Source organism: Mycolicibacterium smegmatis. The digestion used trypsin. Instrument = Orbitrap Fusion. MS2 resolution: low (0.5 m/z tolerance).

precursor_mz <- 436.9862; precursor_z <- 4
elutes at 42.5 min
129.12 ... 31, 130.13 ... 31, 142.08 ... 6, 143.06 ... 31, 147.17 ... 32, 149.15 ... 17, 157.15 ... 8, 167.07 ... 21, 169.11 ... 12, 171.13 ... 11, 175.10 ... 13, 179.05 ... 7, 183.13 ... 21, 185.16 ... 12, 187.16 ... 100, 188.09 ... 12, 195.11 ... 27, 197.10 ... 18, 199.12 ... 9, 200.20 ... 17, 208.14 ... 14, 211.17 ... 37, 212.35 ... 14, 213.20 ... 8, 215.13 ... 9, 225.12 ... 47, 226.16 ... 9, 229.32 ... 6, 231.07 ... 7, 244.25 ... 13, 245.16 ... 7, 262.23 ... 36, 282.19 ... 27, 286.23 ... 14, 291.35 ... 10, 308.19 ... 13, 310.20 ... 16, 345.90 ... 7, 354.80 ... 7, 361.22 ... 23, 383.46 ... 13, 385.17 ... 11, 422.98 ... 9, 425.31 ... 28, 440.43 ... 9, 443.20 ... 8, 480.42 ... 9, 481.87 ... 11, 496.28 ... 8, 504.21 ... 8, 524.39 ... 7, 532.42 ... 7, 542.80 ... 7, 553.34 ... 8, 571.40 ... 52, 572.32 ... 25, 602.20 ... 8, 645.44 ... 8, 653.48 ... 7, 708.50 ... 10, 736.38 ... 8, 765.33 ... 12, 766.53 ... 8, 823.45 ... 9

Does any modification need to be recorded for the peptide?
Modifications to report: none.

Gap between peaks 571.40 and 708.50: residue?
The two peaks differ by 137.10; this matches histidine (H), residue mass 137.06.

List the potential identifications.
1. TLSHGIEELGHPLVDK (0.99)

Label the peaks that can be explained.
[(147.17, "y1"), (262.23, "y2"), (361.22, "y3"), (571.40, "y5"), (286.23, "y5²⁺"), (708.50, "y6"), (354.80, "y6²⁺"), (765.33, "y7"), (383.46, "y7²⁺"), (504.21, "y9²⁺"), (215.13, "b2"), (496.28, "b5"), (129.12, "y1-H2O"), (130.13, "y1-NH3"), (244.25, "y2-H2O"), (553.34, "y5-H2O"), (197.10, "b2-H2O"), (187.16, "a2"), (572.32, "y5 iso1"), (766.53, "y7 iso1")]

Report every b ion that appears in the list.
b2 and b5.